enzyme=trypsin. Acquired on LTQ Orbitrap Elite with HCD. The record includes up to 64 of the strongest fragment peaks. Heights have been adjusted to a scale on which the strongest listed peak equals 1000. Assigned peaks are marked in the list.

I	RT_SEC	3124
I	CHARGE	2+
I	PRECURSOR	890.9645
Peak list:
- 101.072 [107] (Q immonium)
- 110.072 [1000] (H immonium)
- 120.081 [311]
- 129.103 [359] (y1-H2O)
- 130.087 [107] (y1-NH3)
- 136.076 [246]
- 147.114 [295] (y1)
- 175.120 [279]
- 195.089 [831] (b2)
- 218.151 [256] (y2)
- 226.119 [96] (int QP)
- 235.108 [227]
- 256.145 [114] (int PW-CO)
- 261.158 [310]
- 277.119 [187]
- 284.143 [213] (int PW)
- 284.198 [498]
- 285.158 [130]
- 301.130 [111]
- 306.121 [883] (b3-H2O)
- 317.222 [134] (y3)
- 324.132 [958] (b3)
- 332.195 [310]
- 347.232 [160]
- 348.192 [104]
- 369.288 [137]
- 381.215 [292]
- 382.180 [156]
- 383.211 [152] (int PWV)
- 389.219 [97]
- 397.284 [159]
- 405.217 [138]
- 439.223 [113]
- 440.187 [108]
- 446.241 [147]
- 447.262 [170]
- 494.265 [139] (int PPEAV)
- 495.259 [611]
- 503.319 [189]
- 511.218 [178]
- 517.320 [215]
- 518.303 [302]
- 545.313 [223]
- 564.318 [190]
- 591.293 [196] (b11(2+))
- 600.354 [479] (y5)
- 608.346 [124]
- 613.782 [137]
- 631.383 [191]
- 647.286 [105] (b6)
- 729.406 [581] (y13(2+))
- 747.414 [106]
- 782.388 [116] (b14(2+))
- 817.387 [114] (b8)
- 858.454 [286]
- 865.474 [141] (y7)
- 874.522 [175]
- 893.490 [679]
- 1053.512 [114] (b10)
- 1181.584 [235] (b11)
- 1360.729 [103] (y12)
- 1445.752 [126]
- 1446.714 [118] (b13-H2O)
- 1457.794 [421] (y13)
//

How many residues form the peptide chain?
16 residues.

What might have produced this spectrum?
HGEPPEAVVHQPWVAK, confident, 99%